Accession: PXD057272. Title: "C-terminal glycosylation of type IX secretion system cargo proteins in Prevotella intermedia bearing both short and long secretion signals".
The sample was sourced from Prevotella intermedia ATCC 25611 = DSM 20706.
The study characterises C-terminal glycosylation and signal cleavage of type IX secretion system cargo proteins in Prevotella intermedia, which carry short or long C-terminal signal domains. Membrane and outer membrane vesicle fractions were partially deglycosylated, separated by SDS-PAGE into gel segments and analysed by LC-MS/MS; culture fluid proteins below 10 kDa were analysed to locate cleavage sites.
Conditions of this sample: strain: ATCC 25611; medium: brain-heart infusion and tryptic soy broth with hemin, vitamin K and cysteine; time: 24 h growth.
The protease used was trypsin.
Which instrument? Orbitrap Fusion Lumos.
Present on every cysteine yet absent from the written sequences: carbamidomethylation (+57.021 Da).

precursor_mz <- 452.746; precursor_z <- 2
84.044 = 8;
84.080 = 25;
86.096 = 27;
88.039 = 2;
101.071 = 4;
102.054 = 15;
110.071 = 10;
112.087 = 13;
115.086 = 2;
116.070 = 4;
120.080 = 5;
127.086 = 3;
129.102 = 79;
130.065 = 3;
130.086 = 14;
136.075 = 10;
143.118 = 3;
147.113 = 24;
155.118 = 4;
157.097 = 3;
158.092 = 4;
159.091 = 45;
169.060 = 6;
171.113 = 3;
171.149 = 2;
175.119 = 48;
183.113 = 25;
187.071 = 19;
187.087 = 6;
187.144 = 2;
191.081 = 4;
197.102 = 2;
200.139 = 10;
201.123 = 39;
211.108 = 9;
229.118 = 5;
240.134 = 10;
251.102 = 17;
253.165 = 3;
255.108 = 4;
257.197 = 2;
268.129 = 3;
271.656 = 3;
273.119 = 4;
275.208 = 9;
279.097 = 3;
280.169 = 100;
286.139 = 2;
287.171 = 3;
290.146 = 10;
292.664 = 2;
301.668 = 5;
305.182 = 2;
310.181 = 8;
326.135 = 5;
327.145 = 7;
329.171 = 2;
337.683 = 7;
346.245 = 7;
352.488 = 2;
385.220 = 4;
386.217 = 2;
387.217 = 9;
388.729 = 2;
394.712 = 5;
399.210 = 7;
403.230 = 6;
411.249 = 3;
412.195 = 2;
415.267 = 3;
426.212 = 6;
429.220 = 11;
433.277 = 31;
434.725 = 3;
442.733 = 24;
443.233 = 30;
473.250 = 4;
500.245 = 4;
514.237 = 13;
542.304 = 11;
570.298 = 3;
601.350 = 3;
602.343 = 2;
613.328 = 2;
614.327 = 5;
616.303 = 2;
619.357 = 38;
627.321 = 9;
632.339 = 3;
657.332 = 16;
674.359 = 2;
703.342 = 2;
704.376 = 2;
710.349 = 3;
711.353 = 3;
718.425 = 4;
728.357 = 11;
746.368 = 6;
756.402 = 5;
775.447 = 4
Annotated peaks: y1-H2O 129.102, Imm-W 159.091, y5 619.357, y4 433.277, Imm-K-NH3 84.080, y1 147.113, b2 187.071, a1 102.054, y1-NH3 130.086, y2 275.208, y5(2+) 310.181, Imm-E-H2O 84.044, y3 346.245, b2-H2O 169.060, y5-NH3(2+) 301.668, y7 775.447, WSAK internal 473.250, y6 718.425, y5-H2O 601.350, y4-H2O 415.267, b3-H2O 268.129, SAK internal 287.171, b3 286.139, y2-H2O 257.197
Match: EGVWSAKK
Estimated probability: 0.99
Modified residues: none
Calculated monoisotopic mass: 903.4814 Da
Cleavages seen: 7 of 7
Order not fixed by the main ion series: none